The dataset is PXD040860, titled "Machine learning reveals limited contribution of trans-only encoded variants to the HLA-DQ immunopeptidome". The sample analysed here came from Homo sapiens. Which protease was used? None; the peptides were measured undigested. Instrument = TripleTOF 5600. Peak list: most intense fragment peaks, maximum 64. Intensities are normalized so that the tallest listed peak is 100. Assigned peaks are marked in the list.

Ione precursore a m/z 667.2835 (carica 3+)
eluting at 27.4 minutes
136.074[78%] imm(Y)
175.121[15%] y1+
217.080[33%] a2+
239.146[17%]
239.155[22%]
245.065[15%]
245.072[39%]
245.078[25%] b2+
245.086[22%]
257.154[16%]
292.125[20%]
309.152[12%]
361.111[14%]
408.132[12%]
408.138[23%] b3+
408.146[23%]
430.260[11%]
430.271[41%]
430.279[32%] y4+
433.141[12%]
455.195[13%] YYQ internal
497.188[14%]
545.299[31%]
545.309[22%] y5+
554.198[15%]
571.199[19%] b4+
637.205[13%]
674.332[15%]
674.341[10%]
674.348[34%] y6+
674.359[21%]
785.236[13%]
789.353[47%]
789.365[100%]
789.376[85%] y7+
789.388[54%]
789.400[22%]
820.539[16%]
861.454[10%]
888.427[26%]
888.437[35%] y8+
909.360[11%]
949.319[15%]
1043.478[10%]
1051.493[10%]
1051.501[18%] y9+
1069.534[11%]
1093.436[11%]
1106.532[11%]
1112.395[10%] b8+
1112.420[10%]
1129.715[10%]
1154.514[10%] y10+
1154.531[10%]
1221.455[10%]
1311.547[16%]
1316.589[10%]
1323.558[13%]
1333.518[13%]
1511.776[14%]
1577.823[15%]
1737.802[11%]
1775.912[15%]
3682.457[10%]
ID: DEYYQFCYVDEDGVVR
Match confidence: secure, 99%
Next best: none close
Elemental formula: C89H122N20O31S | Theoretical neutral mass: 1998.8306 Da | Taxon: Homo sapiens | Precursor neutral mass: 1998.829 Da | Order taken from the database: D1-E2, Q5-F6, G13-V15